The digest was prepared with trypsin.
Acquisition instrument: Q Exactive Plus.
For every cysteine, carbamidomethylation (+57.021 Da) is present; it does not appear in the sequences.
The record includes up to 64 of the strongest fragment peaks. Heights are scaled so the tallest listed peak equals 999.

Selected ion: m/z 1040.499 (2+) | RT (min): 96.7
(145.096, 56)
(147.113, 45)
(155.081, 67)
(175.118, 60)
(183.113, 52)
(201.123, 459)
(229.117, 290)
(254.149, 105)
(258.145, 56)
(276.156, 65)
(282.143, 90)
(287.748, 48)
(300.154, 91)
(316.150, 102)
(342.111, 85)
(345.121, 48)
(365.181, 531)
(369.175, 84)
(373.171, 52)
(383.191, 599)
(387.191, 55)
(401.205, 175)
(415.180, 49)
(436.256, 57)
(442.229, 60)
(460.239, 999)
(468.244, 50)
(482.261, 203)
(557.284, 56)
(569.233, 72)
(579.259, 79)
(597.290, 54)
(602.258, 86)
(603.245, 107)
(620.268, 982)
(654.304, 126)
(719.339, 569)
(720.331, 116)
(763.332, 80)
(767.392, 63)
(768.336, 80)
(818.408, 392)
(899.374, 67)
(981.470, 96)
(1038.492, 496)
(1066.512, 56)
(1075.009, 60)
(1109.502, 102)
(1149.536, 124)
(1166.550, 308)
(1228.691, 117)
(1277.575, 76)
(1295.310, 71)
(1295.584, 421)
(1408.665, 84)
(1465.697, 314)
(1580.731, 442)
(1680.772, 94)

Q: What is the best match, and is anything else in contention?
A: EVATVDGLEQGYVVCPSEK
Estimated confidence: firm, 99%

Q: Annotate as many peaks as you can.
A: y1 147.113 | y2 276.156 | y4 460.239 | y5 620.268 | y6 719.339 | y7 818.408 | y8 981.470 | y9 1038.492 | y10 1166.550 | y11 1295.584 | y12 1408.665 | y13 1465.697 | y14 1580.731 | b2 229.117 | b3 300.154 | b4 401.205 | y2-H2O 258.145 | y4-H2O 442.229 | y5-H2O 602.258 | y5-NH3 603.245 | y11-H2O 1277.575 | b3-H2O 282.143 | b4-H2O 383.191 | b5-H2O 482.261 | b6-H2O 597.290 | b7-H2O 654.304 | b8-H2O 767.392 | a2 201.123 | int(TVD) 316.150 | int(CPS) 345.121 | int(TVDG) 373.171 | int(DGLE) 415.180

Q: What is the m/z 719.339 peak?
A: Ion y6 is the peak at m/z 719.339: the last 6 residues (VCPSEK), charge 1+.

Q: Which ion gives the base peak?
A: mz=460.239; ion=y4; description=the last 4 residues (PSEK), charge 1+

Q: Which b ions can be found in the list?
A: b2, b3 and b4.

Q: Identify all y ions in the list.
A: y1, y2, y4, y5, y6, y7, y8, y9, y10, y11, y12, y13 and y14.